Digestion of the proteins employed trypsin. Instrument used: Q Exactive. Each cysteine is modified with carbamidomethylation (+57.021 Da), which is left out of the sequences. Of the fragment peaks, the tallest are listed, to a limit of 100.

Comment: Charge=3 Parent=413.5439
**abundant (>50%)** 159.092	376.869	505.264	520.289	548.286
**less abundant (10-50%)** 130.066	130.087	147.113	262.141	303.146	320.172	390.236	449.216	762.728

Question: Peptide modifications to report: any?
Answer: None.

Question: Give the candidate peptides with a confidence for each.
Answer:
#1 YREVWDKDK (prob. 99%)

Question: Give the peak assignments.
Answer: 130.09: y1-NH3; 147.11: y1; 159.09: imm W; 262.14: y2; 303.15: b2-NH3; 320.17: b2; 390.24: y3; 449.22: b3; 505.26: y4; 520.29: a4; 548.29: b4

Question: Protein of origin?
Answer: Nebulin (Neb, A0A571BF58), residues 4662 to 4670.

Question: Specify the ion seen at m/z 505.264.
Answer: m/z 505.264 corresponds to y4, i.e. the last 4 residues (DKDK), charge 1+.

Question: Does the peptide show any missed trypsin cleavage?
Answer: 2 skipped, after R2 and K7.

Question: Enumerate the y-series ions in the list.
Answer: y1, y2, y3 and y4.